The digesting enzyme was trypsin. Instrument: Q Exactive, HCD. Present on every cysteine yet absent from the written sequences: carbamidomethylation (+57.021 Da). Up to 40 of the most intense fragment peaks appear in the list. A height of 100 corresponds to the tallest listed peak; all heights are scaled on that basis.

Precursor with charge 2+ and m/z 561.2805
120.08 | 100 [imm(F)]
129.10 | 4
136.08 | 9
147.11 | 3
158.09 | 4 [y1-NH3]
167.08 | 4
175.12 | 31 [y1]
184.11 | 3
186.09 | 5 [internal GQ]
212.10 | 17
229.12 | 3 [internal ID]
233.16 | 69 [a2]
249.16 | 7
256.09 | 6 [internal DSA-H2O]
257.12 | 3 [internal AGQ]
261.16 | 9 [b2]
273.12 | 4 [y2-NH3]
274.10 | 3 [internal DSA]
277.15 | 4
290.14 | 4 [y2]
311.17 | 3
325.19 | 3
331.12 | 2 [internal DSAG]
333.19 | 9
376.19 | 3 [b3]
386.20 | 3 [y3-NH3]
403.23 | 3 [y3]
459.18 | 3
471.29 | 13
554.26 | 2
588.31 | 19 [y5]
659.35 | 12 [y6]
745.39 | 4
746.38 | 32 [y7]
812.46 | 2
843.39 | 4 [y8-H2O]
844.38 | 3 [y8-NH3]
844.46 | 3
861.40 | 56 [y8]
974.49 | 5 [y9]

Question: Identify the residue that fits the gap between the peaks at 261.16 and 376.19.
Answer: Peak-to-peak difference 115.03; matches aspartate (D), residue mass 115.03.

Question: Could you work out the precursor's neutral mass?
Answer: 1120.546 Da, from (m/z − 1.00728) × 2.

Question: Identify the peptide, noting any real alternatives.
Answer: FIDSAGQIDR, probability 99%